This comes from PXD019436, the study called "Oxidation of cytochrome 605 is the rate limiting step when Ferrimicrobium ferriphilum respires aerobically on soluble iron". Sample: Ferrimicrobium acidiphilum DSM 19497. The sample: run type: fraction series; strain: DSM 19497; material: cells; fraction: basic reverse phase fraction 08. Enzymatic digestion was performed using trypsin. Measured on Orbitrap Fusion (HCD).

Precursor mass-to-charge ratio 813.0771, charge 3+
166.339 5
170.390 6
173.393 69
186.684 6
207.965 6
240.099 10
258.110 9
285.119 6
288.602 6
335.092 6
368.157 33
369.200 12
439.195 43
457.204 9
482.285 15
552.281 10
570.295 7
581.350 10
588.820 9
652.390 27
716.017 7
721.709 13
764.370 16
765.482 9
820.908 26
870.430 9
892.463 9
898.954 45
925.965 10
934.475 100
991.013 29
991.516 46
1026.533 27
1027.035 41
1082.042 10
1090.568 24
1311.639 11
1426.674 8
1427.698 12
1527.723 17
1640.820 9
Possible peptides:
  EQQAIAGVLTDC(cam)EQEIAVLGHR (99%)
Molecular formula: C102H169N31O36S
Theoretical neutral mass: 2436.2067 Da
Mass error: +1.1 ppm
Matched intensity: 80%
Bond coverage: 15 of 21
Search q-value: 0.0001
Source protein: EcoKI restriction-modification system protein HsdS (FEAC_14230, A0A0D8FWZ5)
Location: 371-392
Species: Ferrimicrobium acidiphilum
Measured neutral mass: 2436.209 Da
Residues whose order the peaks leave open: E1-Q2, C12-E15, G20-R22
What each peak is: y3 +GHR at 369.20; y4 +L at 482.29; y5 +V at 581.35; y6 +A at 652.39; y7 +I at 765.48; y11 at 1311.64; y12 +D at 1426.67; y13 +T at 1527.72; y13²⁺ at 764.37; y14 +L at 1640.82; y14²⁺ at 820.91; y15²⁺ +V at 870.43; y16²⁺ +G at 898.95; y17²⁺ +A at 934.48; y18²⁺ +I at 991.01; y19²⁺ +A at 1026.53; y20²⁺ +Q at 1090.57; b2 +EQ at 258.11; b4 +QA at 457.20; b5 +I at 570.30; y17-NH3²⁺ at 925.97; y20-NH3²⁺ at 1082.04; b2-H2O at 240.10; b3-H2O at 368.16; b4-H2O at 439.20; b5-H2O at 552.28; y18²⁺+i at 991.52; y19²⁺+i at 1027.04